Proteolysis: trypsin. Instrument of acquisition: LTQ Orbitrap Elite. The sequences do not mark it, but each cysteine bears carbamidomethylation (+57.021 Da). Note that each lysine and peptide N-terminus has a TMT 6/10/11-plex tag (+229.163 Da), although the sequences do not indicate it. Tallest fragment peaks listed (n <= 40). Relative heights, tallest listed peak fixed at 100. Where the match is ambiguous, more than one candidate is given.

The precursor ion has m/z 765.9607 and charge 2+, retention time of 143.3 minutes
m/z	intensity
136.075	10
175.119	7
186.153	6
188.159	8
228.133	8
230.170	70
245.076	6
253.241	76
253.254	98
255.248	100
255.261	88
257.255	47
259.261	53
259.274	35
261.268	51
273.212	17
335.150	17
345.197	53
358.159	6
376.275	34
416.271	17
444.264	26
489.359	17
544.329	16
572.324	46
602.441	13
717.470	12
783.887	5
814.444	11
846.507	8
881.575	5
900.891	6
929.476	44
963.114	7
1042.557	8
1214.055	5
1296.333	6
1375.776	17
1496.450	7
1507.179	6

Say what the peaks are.
376.275: y(1) +K
489.359: y(2) +L
602.441: y(3) +I
717.470: y(4) +D
846.507: y(5) +E
544.329: y(7)^2 +QL
345.197: b(1) +D
444.264: b(2) +V
572.324: b(3) +Q
814.444: b(5) +LE
929.476: b(6) +D
1042.557: b(7) +I
416.271: a(2)
358.159: internal LED
230.170: intact tag

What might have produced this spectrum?
DVQLEDILK
Confidence in the match: secure, 99%
Next best: nothing close

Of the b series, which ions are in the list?
b1, b2, b3, b5, b6 and b7.